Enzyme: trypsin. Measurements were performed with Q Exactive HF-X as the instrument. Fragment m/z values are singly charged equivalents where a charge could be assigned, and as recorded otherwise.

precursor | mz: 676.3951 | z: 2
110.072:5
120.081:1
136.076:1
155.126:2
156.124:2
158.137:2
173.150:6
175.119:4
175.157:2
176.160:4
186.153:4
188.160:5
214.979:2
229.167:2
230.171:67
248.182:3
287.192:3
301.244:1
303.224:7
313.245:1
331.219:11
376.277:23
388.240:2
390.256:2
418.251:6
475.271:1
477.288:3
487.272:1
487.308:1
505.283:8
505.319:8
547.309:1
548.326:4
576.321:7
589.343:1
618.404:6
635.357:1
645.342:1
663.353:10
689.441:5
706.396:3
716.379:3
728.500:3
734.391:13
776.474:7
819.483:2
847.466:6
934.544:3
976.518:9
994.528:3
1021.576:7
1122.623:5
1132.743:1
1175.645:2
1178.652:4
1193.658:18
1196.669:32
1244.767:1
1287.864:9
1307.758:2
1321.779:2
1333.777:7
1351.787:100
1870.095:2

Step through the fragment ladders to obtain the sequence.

From precursor m/z 676.3951 and charge 2+, the neutral mass comes to 1350.776 Da.

From the C-terminus, the y series, with water plus one proton (19.018) as its origin:
y1 376.277: +357.259 = K(+229.16)
y2 505.319: +129.042 = E
y3 618.404: +113.085 = L/I
y4 689.441: +71.037 = A
y5 776.474: +87.033 = S
y7 934.544: +158.070 = a gap that could be A + S, or G + T
y8 1021.576: +87.032 = S
Mass difference, last y ion to MH+: 330.21 = T with the terminal +229.16

Reading from the N-terminal end, the b series starts at a proton (1.007):
b1 331.219: +330.212 = T with the terminal +229.16
b2 418.251: +87.032 = S
b3 505.283: +87.032 = S
b4 576.321: +71.038 = A
b5 663.353: +87.032 = S
b6 734.391: +71.038 = A
b8 976.518: +242.127 = a gap that could be E + L/I
How far from the last b ion to MH+ minus water? 357.25 = K(+229.16)

The peptide that matches is [TMT6plex]-TSSASALEK[TMT6plex], with a calculated mass of 1350.776 Da. The mass differences alone cannot distinguish L from I.

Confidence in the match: secure
Peaks accounted for: {"y1 +K[TMT6plex]": 376.277, "y2 +E": 505.319, "y3 +L": 618.404, "y4 +A": 689.441, "y5 +S": 776.474, "y7 +SA": 934.544, "y8 +S": 1021.576, "b1 +[TMT6plex]-T": 331.219, "b2 +S": 418.251, "b3 +S": 505.283, "b4 +A": 576.321, "b5 +S": 663.353, "b6 +A": 734.391, "b8 +LE": 976.518, "y2-H2O": 487.308, "b3-H2O": 487.272, "b5-H2O": 645.342, "b6-H2O": 716.379, "a1": 303.224, "a2": 390.256, "a3": 477.288, "a4": 548.326, "a5": 635.357, "a6": 706.396, "parent": 1351.787, "whole tag": 230.171}